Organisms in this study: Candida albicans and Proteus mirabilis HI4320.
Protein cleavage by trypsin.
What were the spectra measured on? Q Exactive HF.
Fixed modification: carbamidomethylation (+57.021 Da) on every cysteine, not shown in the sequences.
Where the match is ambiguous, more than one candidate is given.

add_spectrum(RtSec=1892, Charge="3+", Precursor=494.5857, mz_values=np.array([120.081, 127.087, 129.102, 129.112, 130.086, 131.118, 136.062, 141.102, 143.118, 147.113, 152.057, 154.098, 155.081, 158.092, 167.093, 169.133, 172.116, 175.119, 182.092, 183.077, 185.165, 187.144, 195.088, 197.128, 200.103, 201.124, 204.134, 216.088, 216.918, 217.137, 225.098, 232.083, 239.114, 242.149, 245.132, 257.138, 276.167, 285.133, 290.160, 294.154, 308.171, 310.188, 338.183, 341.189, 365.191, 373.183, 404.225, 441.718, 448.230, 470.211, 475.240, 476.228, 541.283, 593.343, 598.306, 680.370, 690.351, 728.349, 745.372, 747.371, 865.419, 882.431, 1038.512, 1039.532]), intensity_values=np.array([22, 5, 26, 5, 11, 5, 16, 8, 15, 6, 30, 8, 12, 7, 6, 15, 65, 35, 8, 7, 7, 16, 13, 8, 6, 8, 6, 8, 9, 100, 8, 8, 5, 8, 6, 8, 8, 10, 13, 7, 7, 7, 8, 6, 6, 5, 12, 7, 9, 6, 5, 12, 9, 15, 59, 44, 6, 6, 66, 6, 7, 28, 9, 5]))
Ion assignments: a2+ 217.137; y6+ 745.372; y5+ 598.306; y1+ 175.119; y7+ 882.431; imm(F) 120.081; int. GH 195.088; y3+ 404.225; int. HF 285.133; y9+ 1038.512; y4+ 541.283; int. HF-CO 257.138; int. LQ 242.149; y2+ 276.167; y7++ 441.718; y1-NH3+ 158.092; int. GVH 294.154; int. GH-CO 167.093; y6-NH3+ 728.349; int. QA 200.103; b2+ 245.132; int. AGVH 365.191; int. FGHQ 470.211; imm(R) 129.112
Assignment: MLQAGVHFGHQTR
Probability: 0.99
PTMs: none
Theoretical neutral mass: 1480.7358 Da
Error: -0.3 ppm
Share of listed intensity explained: 49%
Protein: Small ribosomal subunit protein uS2 (rpsB, B4F2D3)
Residues: 9-21
Neutral mass: 1480.735 Da
Peptide ends: one end was not made by the enzyme
Residues the ladder does not order: M1-L2, Q3-A4, G5-V6